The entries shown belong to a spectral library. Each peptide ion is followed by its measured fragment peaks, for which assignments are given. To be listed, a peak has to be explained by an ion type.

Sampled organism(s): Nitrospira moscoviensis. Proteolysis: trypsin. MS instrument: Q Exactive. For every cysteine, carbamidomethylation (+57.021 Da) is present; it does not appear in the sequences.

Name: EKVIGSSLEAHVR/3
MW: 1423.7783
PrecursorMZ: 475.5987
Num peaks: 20
102.055 21 a1
110.071 32 imm(H)
175.118 100 y1
206.126 17 y3^2
240.133 80 b2-18
241.644 14 y4^2
258.143 14 b2
274.186 26 y2
297.158 14 y5-18^2
339.201 32 b3-18
357.212 29 b3
362.707 16 y6^2
411.244 31 y3
478.248 27 y9^2
482.281 77 y4
611.323 83 y5
724.407 21 y6
811.438 23 y7
898.465 16 y8
955.489 72 y9
Estimated probability: 99%

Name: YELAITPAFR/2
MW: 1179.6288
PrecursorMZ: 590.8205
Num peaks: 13
86.097 60 imm(L/I)
120.081 15 imm(F)
136.075 100 imm(Y)
157.133 8 LA-28 internal
175.118 16 y1
185.128 12 LA internal
215.139 6 IT internal
265.116 51 a2
293.112 67 b2
406.195 11 b3
490.274 15 y4
775.445 36 y7
888.534 31 y8
Estimated probability: 99%

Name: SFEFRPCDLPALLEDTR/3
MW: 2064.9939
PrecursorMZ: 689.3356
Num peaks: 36
157.132 10 AL-28 internal
158.092 5 y1-17
169.096 24 PA internal
175.118 21 y1
185.127 6 AL internal
207.112 80 a2
215.137 6 LE-28 internal
229.117 5 DL internal
235.106 20 b2
243.133 5 LE internal
259.141 5 y2-17
276.065 4 CD internal
276.165 100 y2
282.180 13 LPA internal
364.150 6 b3
373.116 9 PCD internal
391.192 8 y3
433.216 5 EFR internal
457.748 9 y8^2
486.196 4 PCDL internal
520.234 22 y4
576.755 3 b9^2
633.318 30 y5
639.330 5 PALLED internal
667.317 5 b5
746.400 27 y6
817.437 26 y7
851.931 8 y14^2
907.453 5 y15-18^2
914.489 46 y8
916.455 20 y15^2
1027.574 6 y9
1039.422 63 b8
1152.515 19 b9
1320.613 4 b11
1399.678 4 y12
Estimated probability: 99%

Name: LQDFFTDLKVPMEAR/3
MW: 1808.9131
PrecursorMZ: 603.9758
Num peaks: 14
158.091 16 y1-17
175.119 100 y1
225.121 27 b2-17
242.148 33 b2
246.154 62 y2
341.253 16 LKV internal
364.148 21 FTD internal
651.315 21 b5
702.360 62 y6
830.458 53 y7
943.538 32 y8
1058.555 24 y9
1159.609 37 y10
1306.686 16 y11
Estimated probability: 99%